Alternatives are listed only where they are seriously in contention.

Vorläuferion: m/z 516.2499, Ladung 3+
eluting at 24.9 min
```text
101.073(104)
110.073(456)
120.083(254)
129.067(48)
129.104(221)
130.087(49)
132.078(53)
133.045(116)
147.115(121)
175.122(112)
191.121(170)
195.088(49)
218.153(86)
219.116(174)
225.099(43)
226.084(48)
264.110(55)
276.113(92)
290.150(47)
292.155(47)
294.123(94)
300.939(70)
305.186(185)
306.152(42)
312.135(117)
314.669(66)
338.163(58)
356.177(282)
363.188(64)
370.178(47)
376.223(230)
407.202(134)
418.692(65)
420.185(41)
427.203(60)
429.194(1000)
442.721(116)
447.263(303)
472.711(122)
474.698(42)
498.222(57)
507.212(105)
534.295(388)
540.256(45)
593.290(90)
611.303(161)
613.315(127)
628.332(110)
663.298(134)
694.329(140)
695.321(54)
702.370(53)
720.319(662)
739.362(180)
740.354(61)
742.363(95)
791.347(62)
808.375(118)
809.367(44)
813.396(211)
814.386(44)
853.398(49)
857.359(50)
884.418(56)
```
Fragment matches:
147.115 → y1 +K
218.153 → y2 +A
305.186 → y3 +S
376.223 → y4 +A
447.263 → y5 +A
534.295 → y6 +S
694.329 → y7 +C(cam)
808.375 → y8 +N
219.116 → b2 +AF
356.177 → b3 +H
540.256 → b5 +PS
611.303 → b6 +A
306.152 → b6^2+
739.362 → b7 +Q
853.398 → b8 +N
427.203 → b8^2+
129.104 → y1-H2O
130.087 → y1-NH3
791.347 → y8-NH3
338.163 → b3-H2O
593.290 → b6-H2O
418.692 → b8-NH3^2+
498.222 → b9-H2O^2+
191.121 → a2
101.073 → imm. Q
110.073 → imm. H
120.083 → imm. F
133.045 → imm. C(cam)
Likeliest peptide: AFHPSAQNC(cam)SAASAK (confidence 99%)
PTMs: carbamidomethylation on C9
Theoretical neutral mass: 1545.6994 Da
Mass error: +18.4 ppm
Share of listed intensity explained: 50%
Backbone bonds with an ion: 12 of 14
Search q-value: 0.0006
Precursor neutral mass: 1545.728 Da
Specificity: one end was not made by the enzyme
Stretches of unproven order: A1-F2, P4-S5

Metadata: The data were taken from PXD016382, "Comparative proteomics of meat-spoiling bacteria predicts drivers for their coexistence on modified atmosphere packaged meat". Conditions of this sample: material: bacterial cells; medium: meat simulation medium; time: exponential growth phase. Digestion was done with trypsin. Peptides were fragmented with HCD and the spectra were recorded on Q Exactive HF-X.